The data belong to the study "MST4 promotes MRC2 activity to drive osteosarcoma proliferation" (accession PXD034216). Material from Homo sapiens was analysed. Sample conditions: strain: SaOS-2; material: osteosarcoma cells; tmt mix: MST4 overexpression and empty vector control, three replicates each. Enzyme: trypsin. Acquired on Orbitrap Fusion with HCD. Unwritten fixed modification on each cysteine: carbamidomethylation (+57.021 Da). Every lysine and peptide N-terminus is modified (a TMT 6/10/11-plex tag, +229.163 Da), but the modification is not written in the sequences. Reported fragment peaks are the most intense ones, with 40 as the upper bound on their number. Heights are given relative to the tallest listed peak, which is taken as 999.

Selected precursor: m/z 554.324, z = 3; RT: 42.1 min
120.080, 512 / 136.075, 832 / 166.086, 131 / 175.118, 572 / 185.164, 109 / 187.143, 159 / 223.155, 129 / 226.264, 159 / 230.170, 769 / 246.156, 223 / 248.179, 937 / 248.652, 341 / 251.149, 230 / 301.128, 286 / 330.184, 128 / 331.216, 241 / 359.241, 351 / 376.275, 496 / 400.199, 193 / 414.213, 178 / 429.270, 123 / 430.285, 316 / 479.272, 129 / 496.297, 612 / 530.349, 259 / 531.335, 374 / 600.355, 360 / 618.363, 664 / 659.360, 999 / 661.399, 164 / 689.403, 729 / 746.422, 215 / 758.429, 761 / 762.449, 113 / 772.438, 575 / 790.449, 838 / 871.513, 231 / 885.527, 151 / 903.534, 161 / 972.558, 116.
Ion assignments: y1 +R at 175.118 | y2 +A at 246.156 | y3 +L at 359.241 | y4 +H at 496.297 | y4^2+ at 248.652 | y5 +Y at 659.360 | y5^2+ at 330.184 | y6 +V at 758.429 | y7 +I at 871.513 | y8 +T at 972.558 | b1 +T at 331.216 | b2 +V at 430.285 | b3 +T at 531.335 | b4 +S at 618.363 | b5 +A at 689.403 | b6 +T at 790.449 | b7 +I at 903.534 | y4-NH3 at 479.272 | b4-H2O at 600.355 | b6-H2O at 772.438 | b7-H2O at 885.527 | a6 at 762.449 | int(HL-CO) at 223.155 | int(HL) at 251.149 | int(YH) at 301.128 | int(VYH) at 400.199 | int(YHL) at 414.213 | imm. Y at 136.075 | whole tag at 230.170
First choice: TVTSATIVYHLAR
Probability: 99%
Modified residues: only the fixed ones
Formula: C72[13C]4H126N19[15N]O21
Theoretical neutral mass: 1659.9511 Da
Explained intensity: 78%
Cleavages seen: 12 of 12
From protein: Regulator of nonsense transcripts 1 (UPF1, Q92900)
Position in protein: 510-522
Taxon: Homo sapiens
Residues the ladder does not order: none